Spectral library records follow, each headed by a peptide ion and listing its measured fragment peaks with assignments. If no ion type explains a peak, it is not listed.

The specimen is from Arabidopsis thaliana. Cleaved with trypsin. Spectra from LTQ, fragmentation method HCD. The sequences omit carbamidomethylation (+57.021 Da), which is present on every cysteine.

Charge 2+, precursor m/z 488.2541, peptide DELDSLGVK
• x:102.055 | i:20 | ion:immonium E
• x:129.102 | i:45 | ion:y1-H2O+
• x:130.086 | i:27 | ion:y1-NH3+
• x:147.113 | i:57 | ion:y1+
• x:217.081 | i:100 | ion:a2+
• x:245.076 | i:61 | ion:b2+
• x:303.203 | i:21 | ion:y3+
• x:485.307 | i:22 | ion:y5-H2O+
• x:503.318 | i:20 | ion:y5+
• x:618.344 | i:50 | ion:y6+
Confidence: secure, 99%

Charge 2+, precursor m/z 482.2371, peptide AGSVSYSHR
• x:101.071 | i:22 | ion:a2+
• x:110.071 | i:69 | ion:immonium H
• x:136.075 | i:99 | ion:immonium Y
• x:175.119 | i:100 | ion:y1+
• x:216.098 | i:29 | ion:b3+
• x:273.132 | i:35 | ion:y4-NH3++
• x:562.270 | i:26 | ion:y4+
• x:649.304 | i:84 | ion:y5+
Confidence: secure, 99%

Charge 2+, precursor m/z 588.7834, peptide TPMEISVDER
• x:104.053 | i:35 | ion:immonium M
• x:171.112 | i:56 | ion:a2+
• x:175.119 | i:59 | ion:y1+
• x:181.096 | i:18 | ion:b2-H2O+
• x:199.107 | i:37 | ion:b2+
• x:304.161 | i:100 | ion:y2+
• x:358.142 | i:27 | ion:int PME
• x:459.189 | i:29 | ion:b4+
• x:538.256 | i:38 | ion:y9++
• x:605.287 | i:56 | ion:y5+
• x:718.372 | i:51 | ion:y6+
• x:847.413 | i:53 | ion:y7+
• x:978.453 | i:53 | ion:y8+
Confidence: secure, 99%

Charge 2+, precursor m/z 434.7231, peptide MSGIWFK
• x:104.053 | i:44 | ion:immonium M
• x:120.081 | i:91 | ion:immonium F
• x:129.102 | i:41 | ion:y1-H2O+
• x:130.086 | i:23 | ion:y1-NH3+
• x:147.112 | i:43 | ion:y1+
• x:159.091 | i:100 | ion:immonium W
• x:191.084 | i:15 | ion:a2+
• x:294.180 | i:19 | ion:y2+
• x:480.258 | i:13 | ion:y3+
• x:650.366 | i:11 | ion:y5+
• x:737.395 | i:25 | ion:y6+
Confidence: secure, 98%

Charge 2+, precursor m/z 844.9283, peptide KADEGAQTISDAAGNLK
• x:129.102 | i:100 | ion:y1-H2O+
• x:130.086 | i:19 | ion:y1-NH3+
• x:147.112 | i:52 | ion:y1+
• x:200.139 | i:17 | ion:b2+
• x:260.196 | i:36 | ion:y2+
• x:315.165 | i:48 | ion:b3+
• x:374.238 | i:17 | ion:y3+
• x:431.260 | i:44 | ion:y4+
• x:444.212 | i:21 | ion:b4+
• x:502.299 | i:27 | ion:y5+
• x:572.269 | i:28 | ion:b6+
• x:573.339 | i:52 | ion:y6+
• x:688.361 | i:14 | ion:y7+
• x:700.325 | i:21 | ion:b7+
• x:775.392 | i:59 | ion:y8+
• x:801.364 | i:14 | ion:b8+
• x:835.918 | i:25 | ion:prec-H2O++
• x:836.417 | i:55 | ion:prec-NH3++
• x:888.480 | i:31 | ion:y9+
• x:914.456 | i:23 | ion:b9+
• x:989.523 | i:41 | ion:y10+
• x:1100.551 | i:13 | ion:y11-NH3+
• x:1116.518 | i:22 | ion:b11+
• x:1245.640 | i:29 | ion:y13+
• x:1374.685 | i:14 | ion:y14+
Confidence: secure, 99%